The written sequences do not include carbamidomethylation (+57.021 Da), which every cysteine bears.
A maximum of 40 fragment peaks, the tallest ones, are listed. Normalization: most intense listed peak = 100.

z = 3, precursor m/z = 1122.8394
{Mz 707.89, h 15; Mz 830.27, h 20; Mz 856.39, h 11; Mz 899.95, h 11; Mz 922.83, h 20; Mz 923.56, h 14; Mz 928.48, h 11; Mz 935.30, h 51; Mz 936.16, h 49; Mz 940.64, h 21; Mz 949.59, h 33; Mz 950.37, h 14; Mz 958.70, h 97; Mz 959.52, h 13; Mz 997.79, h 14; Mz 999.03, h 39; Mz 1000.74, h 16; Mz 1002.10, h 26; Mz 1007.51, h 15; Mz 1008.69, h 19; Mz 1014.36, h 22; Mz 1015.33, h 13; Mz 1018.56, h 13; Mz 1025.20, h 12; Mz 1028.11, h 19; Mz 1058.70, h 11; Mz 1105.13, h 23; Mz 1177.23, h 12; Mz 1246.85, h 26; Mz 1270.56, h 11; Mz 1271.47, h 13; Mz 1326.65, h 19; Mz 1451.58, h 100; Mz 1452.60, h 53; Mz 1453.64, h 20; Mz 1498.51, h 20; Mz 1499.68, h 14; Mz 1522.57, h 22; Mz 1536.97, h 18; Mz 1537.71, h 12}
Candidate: TSLVIENEAGDERMLADAPPQDPSCCSGALY
Conf.: 60%
Ion assignments:
- 707.89: b13++
- 830.27: y7+
- 856.39: b16-H2O++
- 922.83: b17++
- 949.59: b18-H2O++
- 958.70: b18++
- 1014.36: y9+
- 1015.33: y9+ isotope
- 1177.23: b22++ or y21++
- 1451.58: y13+
- 1452.60: y13+ isotope
- 1522.57: y14+
- 1536.97: b29++

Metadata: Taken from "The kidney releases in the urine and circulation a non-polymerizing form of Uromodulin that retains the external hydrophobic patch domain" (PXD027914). The sample derives from Homo sapiens. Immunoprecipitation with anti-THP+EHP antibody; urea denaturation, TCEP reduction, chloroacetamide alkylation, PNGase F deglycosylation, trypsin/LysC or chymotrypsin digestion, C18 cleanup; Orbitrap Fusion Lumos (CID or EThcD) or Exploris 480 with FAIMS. Conditions of this sample: method: Orbitrap Fusion Lumos, chymotrypsin digest, CID. Protein cleavage by chymotrypsin. MS/MS fragmentation: CID. Expect fragment mass errors of up to 0.5 m/z.